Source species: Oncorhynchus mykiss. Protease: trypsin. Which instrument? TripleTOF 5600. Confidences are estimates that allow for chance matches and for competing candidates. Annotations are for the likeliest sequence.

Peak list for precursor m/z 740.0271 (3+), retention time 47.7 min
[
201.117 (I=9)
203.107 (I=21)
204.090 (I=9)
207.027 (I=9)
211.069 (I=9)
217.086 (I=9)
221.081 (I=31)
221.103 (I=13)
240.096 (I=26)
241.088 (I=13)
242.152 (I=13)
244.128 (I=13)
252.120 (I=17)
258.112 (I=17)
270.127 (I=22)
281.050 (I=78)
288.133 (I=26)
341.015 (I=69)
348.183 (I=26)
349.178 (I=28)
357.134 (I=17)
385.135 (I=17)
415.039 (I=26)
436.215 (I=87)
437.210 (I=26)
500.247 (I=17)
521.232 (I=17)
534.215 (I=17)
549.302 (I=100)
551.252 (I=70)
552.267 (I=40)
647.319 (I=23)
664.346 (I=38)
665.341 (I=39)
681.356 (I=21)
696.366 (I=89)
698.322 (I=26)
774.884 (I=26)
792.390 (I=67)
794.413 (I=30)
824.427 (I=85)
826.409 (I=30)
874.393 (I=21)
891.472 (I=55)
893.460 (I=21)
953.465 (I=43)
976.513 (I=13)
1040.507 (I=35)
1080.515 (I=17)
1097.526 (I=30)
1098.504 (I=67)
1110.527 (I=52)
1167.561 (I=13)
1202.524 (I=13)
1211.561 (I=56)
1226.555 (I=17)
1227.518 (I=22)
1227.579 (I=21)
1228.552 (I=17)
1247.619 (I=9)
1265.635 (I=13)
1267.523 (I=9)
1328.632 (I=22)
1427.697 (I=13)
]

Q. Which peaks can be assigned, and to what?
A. 349.178: y3, 436.215: y4, 549.302: y5, 696.366: y6, 824.427: y7, 953.465: y8, 1040.507: y9, 1097.526: y10, 1226.555: y11, 437.210: b4, 551.252: b5, 664.346: b6, 792.390: b7, 891.472: b8, 1265.635: b12, 1080.515: y10-NH3, 647.319: b6-NH3, 552.267: b10-H2O++, 1247.619: b12-H2O, 242.152: int(IQ)

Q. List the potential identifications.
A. LGEHNIQVTEGSEQFISSSR
Confidence in the match: 99%

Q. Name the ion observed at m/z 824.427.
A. Peak m/z 824.427 -> y7: the last 7 residues (QFISSSR), charge 1+.